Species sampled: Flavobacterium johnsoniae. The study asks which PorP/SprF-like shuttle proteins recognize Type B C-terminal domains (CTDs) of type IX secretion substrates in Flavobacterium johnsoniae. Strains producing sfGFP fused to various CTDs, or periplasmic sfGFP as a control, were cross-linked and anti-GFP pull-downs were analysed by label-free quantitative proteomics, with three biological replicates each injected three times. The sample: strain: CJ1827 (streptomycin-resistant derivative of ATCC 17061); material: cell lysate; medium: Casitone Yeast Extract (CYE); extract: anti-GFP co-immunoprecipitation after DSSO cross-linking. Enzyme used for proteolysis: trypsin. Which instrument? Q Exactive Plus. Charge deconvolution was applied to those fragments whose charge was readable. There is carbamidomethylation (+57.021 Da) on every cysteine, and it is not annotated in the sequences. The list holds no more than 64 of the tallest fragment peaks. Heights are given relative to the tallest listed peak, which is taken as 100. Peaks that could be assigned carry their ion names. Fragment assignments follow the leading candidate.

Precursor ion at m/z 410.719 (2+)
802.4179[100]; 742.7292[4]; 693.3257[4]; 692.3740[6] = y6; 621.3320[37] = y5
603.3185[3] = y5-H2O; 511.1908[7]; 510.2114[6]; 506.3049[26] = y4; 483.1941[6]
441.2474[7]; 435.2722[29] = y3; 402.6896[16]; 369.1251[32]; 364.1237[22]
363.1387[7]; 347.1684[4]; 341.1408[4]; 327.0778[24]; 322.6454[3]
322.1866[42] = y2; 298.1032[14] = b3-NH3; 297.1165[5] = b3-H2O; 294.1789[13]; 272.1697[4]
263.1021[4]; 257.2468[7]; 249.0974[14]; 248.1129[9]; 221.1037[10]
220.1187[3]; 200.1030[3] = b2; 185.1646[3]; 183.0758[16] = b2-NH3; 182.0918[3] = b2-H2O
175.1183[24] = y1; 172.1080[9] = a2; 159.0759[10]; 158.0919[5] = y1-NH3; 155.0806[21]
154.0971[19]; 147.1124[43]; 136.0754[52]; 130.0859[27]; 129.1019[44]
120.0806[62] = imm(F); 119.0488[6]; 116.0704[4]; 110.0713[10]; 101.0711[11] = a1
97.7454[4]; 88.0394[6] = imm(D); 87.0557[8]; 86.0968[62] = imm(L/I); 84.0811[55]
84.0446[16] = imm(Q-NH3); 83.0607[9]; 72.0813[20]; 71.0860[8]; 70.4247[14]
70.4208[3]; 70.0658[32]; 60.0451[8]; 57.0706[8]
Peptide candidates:
  QADALFR (secure, 99%)
Mods: none
Chemical formula: C36H57N11O11
Calculated mass: 819.4239 Da
Explained intensity: 35%
Backbone bonds with an ion: 6 of 6
Order not shown by the fragments: none